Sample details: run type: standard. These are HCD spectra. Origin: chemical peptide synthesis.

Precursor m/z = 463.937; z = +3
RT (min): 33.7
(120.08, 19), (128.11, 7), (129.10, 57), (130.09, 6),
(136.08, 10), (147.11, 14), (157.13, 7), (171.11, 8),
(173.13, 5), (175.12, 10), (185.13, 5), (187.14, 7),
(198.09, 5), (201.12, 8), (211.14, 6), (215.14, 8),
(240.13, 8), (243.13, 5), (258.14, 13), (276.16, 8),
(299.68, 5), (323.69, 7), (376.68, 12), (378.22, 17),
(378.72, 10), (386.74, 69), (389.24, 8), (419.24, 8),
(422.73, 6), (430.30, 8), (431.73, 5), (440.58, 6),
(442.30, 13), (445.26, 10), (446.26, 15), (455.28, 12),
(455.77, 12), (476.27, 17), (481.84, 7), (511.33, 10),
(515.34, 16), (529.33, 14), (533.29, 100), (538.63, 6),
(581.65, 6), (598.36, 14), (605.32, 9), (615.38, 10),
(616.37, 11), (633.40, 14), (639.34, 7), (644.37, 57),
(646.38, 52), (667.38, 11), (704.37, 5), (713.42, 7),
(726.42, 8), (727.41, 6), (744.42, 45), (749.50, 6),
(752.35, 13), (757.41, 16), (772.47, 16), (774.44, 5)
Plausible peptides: {"KLSLSSQLGSLEK": "confident"}
Modified residues: none
Elemental formula: C60H108N16O21
Share of listed intensity explained: 52%
Bonds covered: 9 of 12
Precursor neutral mass: 1388.789 Da
Residues whose order the peaks leave open: K1-L4
Identified fragments:
ion	m/z
y1	147.11
y2	276.16
y3	389.24
y4	476.27
y5	533.29
y6	646.38
y6(2+)	323.69
y7	774.44
b4	442.30
b5	529.33
b6	616.37
b7	744.42
y1-18	129.10
y1-17	130.09
y2-18	258.14
y7-17	757.41
y7-18(2+)	378.72
y8-17(2+)	422.73
b5-18	511.33
b6-18	598.36
b6-18(2+)	299.68
b7-18	726.42
b7-17	727.41
LG internal	171.11
LS-28 internal	173.13
LS internal	201.12
LE-28 internal	215.14
LE internal	243.13